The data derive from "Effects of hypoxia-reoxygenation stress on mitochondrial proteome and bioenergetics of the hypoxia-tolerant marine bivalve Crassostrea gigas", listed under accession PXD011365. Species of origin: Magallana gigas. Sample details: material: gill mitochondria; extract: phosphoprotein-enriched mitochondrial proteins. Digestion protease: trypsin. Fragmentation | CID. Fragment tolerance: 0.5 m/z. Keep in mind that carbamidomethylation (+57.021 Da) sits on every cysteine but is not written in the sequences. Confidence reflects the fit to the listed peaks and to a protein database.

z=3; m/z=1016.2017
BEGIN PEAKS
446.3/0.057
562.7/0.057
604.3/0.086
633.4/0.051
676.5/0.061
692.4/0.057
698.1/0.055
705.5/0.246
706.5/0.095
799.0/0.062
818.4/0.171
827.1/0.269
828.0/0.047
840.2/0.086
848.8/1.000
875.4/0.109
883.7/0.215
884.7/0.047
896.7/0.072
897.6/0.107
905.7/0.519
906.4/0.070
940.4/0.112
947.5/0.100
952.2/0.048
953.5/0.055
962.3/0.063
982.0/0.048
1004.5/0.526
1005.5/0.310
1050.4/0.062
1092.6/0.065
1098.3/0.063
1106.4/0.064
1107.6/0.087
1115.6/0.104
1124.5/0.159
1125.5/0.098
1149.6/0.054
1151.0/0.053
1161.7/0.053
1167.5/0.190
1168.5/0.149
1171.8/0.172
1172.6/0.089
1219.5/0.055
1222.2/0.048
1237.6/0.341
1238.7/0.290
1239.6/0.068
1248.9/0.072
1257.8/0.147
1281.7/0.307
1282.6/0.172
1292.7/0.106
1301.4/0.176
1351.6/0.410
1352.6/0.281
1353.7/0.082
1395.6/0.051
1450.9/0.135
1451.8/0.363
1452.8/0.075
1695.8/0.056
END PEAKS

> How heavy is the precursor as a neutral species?
It is 3045.583 Da, since (m/z − 1.00728) × 3 gives that value.

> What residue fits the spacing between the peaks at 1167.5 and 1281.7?
They sit 114.2 apart, and that matches asparagine (N) (residue mass 114.0).

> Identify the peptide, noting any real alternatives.
INQELEHFLINPFGLNYGEITASSLVK (99%)

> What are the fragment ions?
446.3 y4; 562.7 b9^2+; 604.3 y6; 676.5 b11^2+; 698.1 y13^2+; 705.5 y7; 706.5 y7 M+1; 818.4 y8; 827.1 b14^2+; 848.8 y16^2+; 883.7 b15^2+; 905.7 y17^2+; 940.4 b16^2+; 947.5 y9; 962.3 y18^2+; 1004.5 y10; 1005.5 y10 M+1; 1050.4 b18^2+; 1107.6 b9-17; 1124.5 b9; 1125.5 b9 M+1; 1149.6 y11-18; 1167.5 y11; 1168.5 y11 M+1; 1171.8 b20^2+; 1219.5 b10-18; 1222.2 b21^2+; 1237.6 b10; 1238.7 b10 M+1; 1257.8 b22^2+; 1281.7 y12; 1282.6 y12 M+1; 1301.4 b23^2+; 1351.6 b11; 1352.6 b11 M+1; 1450.9 b26^2+; 1451.8 y14; 1452.8 y14 M+1; 1695.8 y16